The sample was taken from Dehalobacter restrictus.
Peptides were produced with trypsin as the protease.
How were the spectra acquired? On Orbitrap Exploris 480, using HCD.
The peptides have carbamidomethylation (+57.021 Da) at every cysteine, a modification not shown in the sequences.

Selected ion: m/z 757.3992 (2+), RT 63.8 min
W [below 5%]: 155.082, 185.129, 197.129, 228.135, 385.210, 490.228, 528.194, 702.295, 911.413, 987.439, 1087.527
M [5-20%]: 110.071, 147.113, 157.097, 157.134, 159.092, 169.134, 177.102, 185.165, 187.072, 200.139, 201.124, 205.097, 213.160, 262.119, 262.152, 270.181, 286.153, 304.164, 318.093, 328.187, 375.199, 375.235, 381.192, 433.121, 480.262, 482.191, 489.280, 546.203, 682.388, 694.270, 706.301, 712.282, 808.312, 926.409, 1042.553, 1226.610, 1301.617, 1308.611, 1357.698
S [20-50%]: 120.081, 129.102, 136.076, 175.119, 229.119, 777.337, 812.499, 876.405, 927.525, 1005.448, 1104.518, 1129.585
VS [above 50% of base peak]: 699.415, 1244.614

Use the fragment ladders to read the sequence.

A precursor at m/z 757.3992 with charge 2+ means a neutral mass of 1512.784 Da.

Here is the y series, read from the C-terminus and starting from water plus a proton (19.018):
y1 175.119: +156.101 = R
y2 262.152: +87.033 = S
y3 375.235: +113.083 = L/I
y4 489.280: +114.045 = N
y6 699.415: +210.135 = tentatively L/I + P, order unknown
y7 812.499: +113.084 = L/I
y8 927.525: +115.026 = D
y9 1042.553: +115.028 = D
y10 1129.585: +87.032 = S
y11 1244.614: +115.029 = D
y12 1357.698: +113.084 = L/I
How far from the last y ion to MH+? 156.09 = tentatively R, or G + V, order unknown

b series, reading in from the N-terminus, initial value a proton (1.007):
b? 157.097: +156.090 = tentatively R, or G + V, order unknown
b? 270.181: +113.084 = L/I
b? 385.210: +115.029 = D
b? 702.295: +317.085 = residues left unassigned

What the steps support is <156.090>LDSDDL<210.135>NLSR; they leave the rest open. L = Leu or Ile.

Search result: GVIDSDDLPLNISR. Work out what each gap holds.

156.090: GV, 156.090 by calculation
210.135: PL, 210.137 by calculation
Peptide mass: 1512.778 Da (calculated).

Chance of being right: 99%
Fragment assignments: a2 = 129.102, b2 = 157.097, y1 = 175.119, internal-VI-28 = 185.165, internal-LN-28 = 200.139, internal-IS = 201.124, internal-VI = 213.160, internal-LN = 228.135, internal-ID = 229.119, y2 = 262.152, b3 = 270.181, internal-DSD = 318.093, internal-VID = 328.187, y3 = 375.235, b4 = 385.210, internal-DSDD = 433.121, y4 = 489.280, y6-17 = 682.388, y6 = 699.415, b7 = 702.295, y7 = 812.499, y8 = 927.525, y9 = 1042.553, y10 = 1129.585, y11-18 = 1226.610, y11 = 1244.614, y12 = 1357.698
Likely co-fragmented peptide: GFGFVEVASEDAER (2+), giving b2 = 205.097, b3 = 262.119, y2 = 304.164, y3 = 375.199, y4 = 490.228, y6 = 706.301, y7 = 777.337, y8 = 876.405, y9 = 1005.448, y10 = 1104.518, y12 = 1308.611